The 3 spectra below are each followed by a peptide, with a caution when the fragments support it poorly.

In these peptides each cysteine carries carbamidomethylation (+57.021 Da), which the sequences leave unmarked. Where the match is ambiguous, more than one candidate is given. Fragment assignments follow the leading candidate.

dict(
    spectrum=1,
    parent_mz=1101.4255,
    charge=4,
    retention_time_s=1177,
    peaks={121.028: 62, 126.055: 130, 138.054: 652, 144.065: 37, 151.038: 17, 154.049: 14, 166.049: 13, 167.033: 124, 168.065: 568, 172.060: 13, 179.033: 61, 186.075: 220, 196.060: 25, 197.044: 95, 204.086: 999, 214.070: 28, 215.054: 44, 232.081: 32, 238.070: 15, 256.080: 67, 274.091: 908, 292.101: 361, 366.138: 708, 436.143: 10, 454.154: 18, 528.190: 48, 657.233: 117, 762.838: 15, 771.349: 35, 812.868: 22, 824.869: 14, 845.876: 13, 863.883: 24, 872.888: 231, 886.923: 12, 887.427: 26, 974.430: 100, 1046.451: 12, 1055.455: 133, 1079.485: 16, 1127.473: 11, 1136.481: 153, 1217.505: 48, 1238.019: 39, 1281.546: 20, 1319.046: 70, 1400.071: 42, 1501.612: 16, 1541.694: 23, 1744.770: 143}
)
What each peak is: none made
Proposed peptides: none found

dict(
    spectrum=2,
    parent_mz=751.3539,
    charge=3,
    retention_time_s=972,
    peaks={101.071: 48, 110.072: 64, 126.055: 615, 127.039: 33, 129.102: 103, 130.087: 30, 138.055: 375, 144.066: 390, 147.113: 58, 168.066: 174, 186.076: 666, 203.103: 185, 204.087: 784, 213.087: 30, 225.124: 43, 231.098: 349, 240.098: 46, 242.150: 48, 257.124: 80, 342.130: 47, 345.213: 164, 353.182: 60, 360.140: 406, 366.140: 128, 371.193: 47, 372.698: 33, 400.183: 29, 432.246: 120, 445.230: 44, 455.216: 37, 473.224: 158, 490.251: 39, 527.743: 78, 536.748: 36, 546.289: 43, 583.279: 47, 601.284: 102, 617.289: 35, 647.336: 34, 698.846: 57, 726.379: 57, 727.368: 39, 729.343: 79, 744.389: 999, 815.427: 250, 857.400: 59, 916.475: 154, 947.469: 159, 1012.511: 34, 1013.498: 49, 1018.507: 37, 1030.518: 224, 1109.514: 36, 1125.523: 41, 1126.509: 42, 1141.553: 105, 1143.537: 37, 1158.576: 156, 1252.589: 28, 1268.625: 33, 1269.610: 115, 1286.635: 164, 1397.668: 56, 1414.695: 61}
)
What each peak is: none made
Proposed peptides: no reliable match

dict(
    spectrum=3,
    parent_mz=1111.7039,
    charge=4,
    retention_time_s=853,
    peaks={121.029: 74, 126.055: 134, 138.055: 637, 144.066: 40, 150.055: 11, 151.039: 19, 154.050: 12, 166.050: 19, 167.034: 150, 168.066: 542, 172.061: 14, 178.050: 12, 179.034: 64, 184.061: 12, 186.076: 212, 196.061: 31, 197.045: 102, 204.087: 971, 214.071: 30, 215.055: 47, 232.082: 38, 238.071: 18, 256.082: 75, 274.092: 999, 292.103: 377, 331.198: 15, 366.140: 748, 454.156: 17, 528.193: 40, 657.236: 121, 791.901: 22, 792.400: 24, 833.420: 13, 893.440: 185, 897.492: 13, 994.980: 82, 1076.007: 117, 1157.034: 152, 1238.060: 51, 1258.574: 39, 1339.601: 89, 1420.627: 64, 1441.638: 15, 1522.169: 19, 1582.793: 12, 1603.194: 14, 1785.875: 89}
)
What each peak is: none made
Proposed peptides: none found

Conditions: Proteins were cut into peptides with trypsin. Which instrument? Q Exactive HF-X.